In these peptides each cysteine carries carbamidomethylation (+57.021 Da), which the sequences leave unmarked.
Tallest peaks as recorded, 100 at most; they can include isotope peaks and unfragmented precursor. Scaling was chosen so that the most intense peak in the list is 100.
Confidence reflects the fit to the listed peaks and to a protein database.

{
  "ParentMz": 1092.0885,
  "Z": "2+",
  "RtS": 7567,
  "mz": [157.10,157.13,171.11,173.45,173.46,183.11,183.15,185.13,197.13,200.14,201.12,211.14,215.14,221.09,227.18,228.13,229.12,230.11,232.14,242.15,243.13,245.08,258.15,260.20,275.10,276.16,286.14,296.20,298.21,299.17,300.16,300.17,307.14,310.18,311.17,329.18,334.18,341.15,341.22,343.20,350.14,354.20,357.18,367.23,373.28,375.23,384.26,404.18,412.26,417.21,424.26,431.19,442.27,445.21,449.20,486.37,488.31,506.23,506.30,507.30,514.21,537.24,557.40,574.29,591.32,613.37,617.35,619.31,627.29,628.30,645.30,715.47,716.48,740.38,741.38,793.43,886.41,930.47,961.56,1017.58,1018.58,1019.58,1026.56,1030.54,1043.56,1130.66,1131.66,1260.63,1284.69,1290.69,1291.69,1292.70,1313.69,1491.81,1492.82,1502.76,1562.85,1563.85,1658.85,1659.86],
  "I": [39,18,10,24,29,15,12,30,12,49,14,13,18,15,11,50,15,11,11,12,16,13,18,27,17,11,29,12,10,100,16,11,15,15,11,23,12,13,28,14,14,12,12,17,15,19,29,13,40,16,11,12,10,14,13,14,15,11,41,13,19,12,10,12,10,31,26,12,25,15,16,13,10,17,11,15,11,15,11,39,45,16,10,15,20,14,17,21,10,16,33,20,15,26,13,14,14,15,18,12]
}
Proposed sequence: ALNILGVELTENEAVEIVEK
Probability: 90%
Precursor mass error: -5.0 ppm | Bonds covered: 11 of 19 | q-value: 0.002 | Organism: Fusobacterium nucleatum | Observed mass: 2182.162 Da | Stretches of unproven order: A1-L2, G6-V7, E8-L9, T10-E11, N12-V15, E19-K20
Annotated peaks: 276.16: y2 | 375.23: y3 | 488.31: y4 | 617.35: y5 | 1030.54: y9 | 1260.63: y11 | 1502.76: y13 | 1658.85: y15 | 185.13: b2 | 299.17: b3 | 412.26: b4 | 258.15: y2-H2O | 157.13: a2 | 384.26: a4 | 286.14: internal GVE | 300.16: internal EAV | 341.22: internal LNI | 300.17: b3 isotope | 1659.86: y15 isotope

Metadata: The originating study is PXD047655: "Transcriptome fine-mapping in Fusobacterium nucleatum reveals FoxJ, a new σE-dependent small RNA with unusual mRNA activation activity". Sample source (organism): Fusobacterium nucleatum subsp. nucleatum ATCC 23726. Recorded for this sample: strain: ATCC 23726; material: cells; genome: NZ_CP028109.1. The proteins underwent trypsin digestion. Setup: Orbitrap Fusion, HCD.